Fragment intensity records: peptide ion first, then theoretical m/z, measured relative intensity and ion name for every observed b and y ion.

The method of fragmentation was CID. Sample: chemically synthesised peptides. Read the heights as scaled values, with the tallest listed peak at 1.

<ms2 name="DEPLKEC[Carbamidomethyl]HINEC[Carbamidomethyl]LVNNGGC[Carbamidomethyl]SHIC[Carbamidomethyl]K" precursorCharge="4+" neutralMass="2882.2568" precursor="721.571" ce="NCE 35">
<mzs>245.077 268.788 279.147 292.158 307.143 322.663 337.152 342.130 344.816 374.846 402.678 420.228 431.189 453.548 455.214 459.700 505.224 509.219 516.721 546.913 549.906 557.286 561.766 573.743 583.309 587.920 618.788 623.277 625.615 644.318 671.301 674.972 679.819 683.309 712.351 724.645 747.323 759.834 763.324 767.659 776.333 804.349 810.357 819.866 822.019 824.355 848.052 859.714 861.371 869.400 872.382 880.403 881.377 913.058 918.392 923.417 926.422 937.919 983.443 1006.448 1009.441 1011.954 1032.435 1040.465 1086.464 1120.480 1122.525 1146.478 1150.985 1215.032 1232.526 1236.568 1245.546 1271.575 1358.630 1365.610 1518.661 1525.641 1737.793</mzs>
<intensities>0.07 0.01 0.01 0.01 0.15 0.04 0.01 0.02 0.02 0.01 0.04 0.11 0.06 0.01 0.03 0.12 0.20 0.03 0.16 0.02 0.01 0.10 0.16 0.21 0.07 0.03 0.09 0.13 0.10 0.29 0.16 0.30 0.20 0.23 0.24 0.01 0.26 0.18 0.23 0.06 0.02 0.28 0.23 0.42 0.10 0.14 0.16 0.19 0.38 0.44 0.18 1.00 0.84 0.19 0.39 0.07 0.25 0.17 0.09 0.02 0.16 0.04 0.17 0.04 0.02 0.02 0.04 0.22 0.03 0.01 0.04 0.01 0.03 0.01 0.01 0.01 0.01 0.01 0.01</intensities>
<assignment>"b2" "y6+++" "y4++" "b5++" "y2" "y5++" "b8+++" "b3" "y9+++" "b9+++" "y6++" "y3" "y7++" "y12+++" "b4" "y8++" "b8++" "b12+++" "y9++" "b13+++" "y14+++" "y4" "b9++" "y10++" "b5" "y15+++" "b10++" "y11++" "y16+++" "y5" "y17+++" "b17+++" "y12++" "b11++" "b6" "y18+++" "b19+++" "y13++" "b12++" "y19+++" "b20+++" "y6" "y20+++" "b13++" "b21+++" "y14++" "y21+++" "b22+++" "y7" "b14++" "b7" "y22+++" "y15++" "b23+++" "y8" "y23+++" "b15++" "y16++" "b16++" "y17++" "b8" "b17++" "y9" "b18++" "y18++" "b19++" "b9" "y10" "y19++" "y20++" "b21++" "b10" "y11" "y21++" "y12" "b11" "y13" "b12" "b14"</assignment>
</ms2>

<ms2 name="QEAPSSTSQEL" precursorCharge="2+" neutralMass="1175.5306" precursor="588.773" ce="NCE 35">
<mzs>258.108 261.145 329.146 389.203 426.198 476.235 577.283 600.262 664.315 701.310 751.347 788.342 848.400 916.401 919.437 1045.443 1048.479</mzs>
<intensities>0.31 0.24 0.98 0.26 0.12 0.87 0.31 0.26 0.23 0.68 0.03 0.21 1.00 0.58 0.03 0.34 0.01</intensities>
<assignment>"b2" "y2" "b3" "y3" "b4" "y4" "y5" "b6" "y6" "b7" "y7" "b8" "y8" "b9" "y9" "b10" "y10"</assignment>
</ms2>

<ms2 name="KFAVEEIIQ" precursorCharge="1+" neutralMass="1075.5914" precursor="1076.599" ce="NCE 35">
<mzs>347.208 373.245 446.276 502.287 575.319 631.330 704.361 730.398 801.435 817.445 930.529 948.504</mzs>
<intensities>0.01 0.01 0.03 0.01 0.06 0.01 0.11 0.01 0.02 0.63 1.00 0.02</intensities>
<assignment>"b3" "y3" "b4" "y4" "b5" "y5" "b6" "y6" "y7" "b7" "b8" "y8"</assignment>
</ms2>

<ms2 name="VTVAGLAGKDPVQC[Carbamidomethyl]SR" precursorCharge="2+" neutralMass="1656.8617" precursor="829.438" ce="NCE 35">
<mzs>262.151 300.192 371.229 399.248 422.182 428.250 456.761 495.245 505.287 523.756 541.334 550.240 612.372 644.327 649.309 669.393 679.846 729.380 742.382 746.361 779.904 797.488 861.388 912.515 989.483 1009.568 1046.505 1108.636 1117.542 1230.626 1236.695 1287.647 1358.685 1396.725 1457.753 1483.757</mzs>
<intensities>0.01 0.02 0.02 0.03 0.04 0.01 0.01 0.15 0.01 0.06 0.03 0.07 0.04 0.11 0.02 0.05 0.23 0.15 0.05 1.00 0.07 0.37 0.27 0.56 0.12 0.09 0.45 0.03 0.33 0.06 0.03 0.12 0.05 0.02 0.01 0.03</intensities>
<assignment>"y2" "b3" "b4" "b9++" "y3" "b5" "b10++" "y8++" "b11++" "y9++" "b6" "y4" "b7" "y12++" "y5" "b8" "y13++" "y14++" "b15++" "y6" "y15++" "b9" "y7" "b10" "y8" "b11" "y9" "b12" "y10" "y11" "b13" "y12" "y13" "b14" "y14" "b15"</assignment>
</ms2>